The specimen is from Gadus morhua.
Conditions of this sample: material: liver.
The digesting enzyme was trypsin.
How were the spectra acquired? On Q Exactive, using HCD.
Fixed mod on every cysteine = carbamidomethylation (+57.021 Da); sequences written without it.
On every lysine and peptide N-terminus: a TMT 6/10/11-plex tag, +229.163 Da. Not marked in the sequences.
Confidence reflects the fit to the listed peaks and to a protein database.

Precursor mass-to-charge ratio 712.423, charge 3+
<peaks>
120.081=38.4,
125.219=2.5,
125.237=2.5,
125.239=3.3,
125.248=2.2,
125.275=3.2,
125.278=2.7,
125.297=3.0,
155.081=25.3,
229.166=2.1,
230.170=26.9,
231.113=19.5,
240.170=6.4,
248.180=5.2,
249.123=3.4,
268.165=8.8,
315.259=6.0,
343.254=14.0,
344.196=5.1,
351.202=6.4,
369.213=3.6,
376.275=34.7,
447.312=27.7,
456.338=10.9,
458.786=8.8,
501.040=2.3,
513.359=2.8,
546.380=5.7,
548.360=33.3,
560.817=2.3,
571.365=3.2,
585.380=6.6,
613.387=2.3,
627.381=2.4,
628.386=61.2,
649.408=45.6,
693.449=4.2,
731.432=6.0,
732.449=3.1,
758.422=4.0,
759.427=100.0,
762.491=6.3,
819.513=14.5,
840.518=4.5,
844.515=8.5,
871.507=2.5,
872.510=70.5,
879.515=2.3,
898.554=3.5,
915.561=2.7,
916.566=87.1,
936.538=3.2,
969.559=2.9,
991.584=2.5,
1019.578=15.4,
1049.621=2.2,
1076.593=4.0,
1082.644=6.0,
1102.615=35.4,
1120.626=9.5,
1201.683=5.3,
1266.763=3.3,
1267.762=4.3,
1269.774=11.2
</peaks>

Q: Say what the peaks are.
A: b5+ 759.427, y7+ 916.566, b6+ 872.510, b4+ 628.386, y4+ 649.408, immonium F 120.081, b8-H2O+ 1102.615, y1+ 376.275, y3+ 548.360, y2+ 447.312, whole tag 230.170, internal PG 155.081, internal FT-H2O 231.113, b7+ 1019.578, y6+ 819.513, b1+ 343.254, b2+ 456.338, b8+ 1120.626, y7++ 458.786, internal PGI 268.165, a6+ 844.515, y5+ 762.491, a1+ 315.259, a5+ 731.432, b9-H2O+ 1201.683, internal PGIT 369.213, y7-H2O+ 898.554, internal FT 249.123, b3+ 513.359, a7+ 991.584

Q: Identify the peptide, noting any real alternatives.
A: LLGDMIFTVPGITTAK, 99%
Probably mixed in: ILEFFGLK, 2+, precursor 712.95. Ions: y3+ 546.380, b3+ 585.380, y4+ 693.449, b4+ 732.449, y5+ 840.518, b5+ 879.515, b6+ 936.538, y6+ 969.559, b7+ 1049.621, y7+ 1082.644